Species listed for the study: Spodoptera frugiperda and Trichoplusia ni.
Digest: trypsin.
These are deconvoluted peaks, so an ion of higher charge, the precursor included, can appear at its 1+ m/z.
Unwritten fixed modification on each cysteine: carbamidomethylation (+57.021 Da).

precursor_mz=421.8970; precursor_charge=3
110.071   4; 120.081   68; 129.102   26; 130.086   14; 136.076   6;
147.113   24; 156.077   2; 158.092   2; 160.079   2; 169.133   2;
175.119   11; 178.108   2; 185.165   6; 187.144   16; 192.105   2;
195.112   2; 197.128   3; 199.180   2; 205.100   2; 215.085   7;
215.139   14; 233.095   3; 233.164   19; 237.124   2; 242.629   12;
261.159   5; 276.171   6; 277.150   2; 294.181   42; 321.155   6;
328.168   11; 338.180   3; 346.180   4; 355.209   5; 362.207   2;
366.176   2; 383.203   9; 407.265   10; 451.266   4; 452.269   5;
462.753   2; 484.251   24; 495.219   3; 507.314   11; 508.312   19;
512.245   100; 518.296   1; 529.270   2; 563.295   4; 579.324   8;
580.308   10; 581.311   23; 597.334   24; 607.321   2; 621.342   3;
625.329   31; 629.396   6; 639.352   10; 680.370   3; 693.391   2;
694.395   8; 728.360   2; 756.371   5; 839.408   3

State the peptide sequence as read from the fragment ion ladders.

Precursor (3+) at m/z 421.8970: neutral mass 1262.669 Da.

y ladder, starting at 19.018 for water plus a proton, read from the C-terminus:
y1 147.113: +128.095 = K
y2 294.181: +147.068 = F
y3 407.265: +113.084 = L/I
y4 508.312: +101.047 = T
y5 639.352: +131.040 = M
MH+ minus the last y ion: 624.32 = an open gap

With a proton (1.007) as the starting point, the b ladder from the N-terminus reads:
b? 383.203: +382.196 = an open gap
b? 512.245: +129.042 = E
b? 625.329: +113.084 = L/I
b? 756.371: +131.042 = M

So far the sequence reads (382.196 Da)ELMTLFK, with masses in place of the unread parts. L stands for leucine or isoleucine, which have the same mass.

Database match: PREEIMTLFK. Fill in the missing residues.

- PRE: calculated 382.196, observed 382.196
The whole peptide comes to 1262.669 Da, against 1262.669 measured.

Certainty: high
Interpreted peaks: [(120.08, "imm(F)"), (129.10, "y1-H2O"), (130.09, "y1-NH3"), (147.11, "y1"), (187.14, "int(TL-CO)"), (192.11, "b3^2"), (197.13, "int(TL-H2O)"), (205.10, "int(MT-CO)"), (215.09, "int(MT-H2O)"), (215.14, "int(TL)"), (233.10, "int(MT)"), (233.16, "int(LF-CO)"), (261.16, "int(LF)"), (276.17, "y2-H2O"), (294.18, "y2"), (328.17, "int(IMT-H2O)"), (346.18, "int(IMT)"), (355.21, "a3"), (362.21, "int(TLF)"), (366.18, "b3-NH3"), (383.20, "b3"), (407.27, "y3"), (484.25, "a4"), (495.22, "b4-NH3"), (508.31, "y4"), (512.25, "b4"), (597.33, "a5"), (607.32, "b5-H2O"), (621.34, "y5-H2O"), (625.33, "b5"), (639.35, "y5"), (756.37, "b6"), (839.41, "b7-H2O")]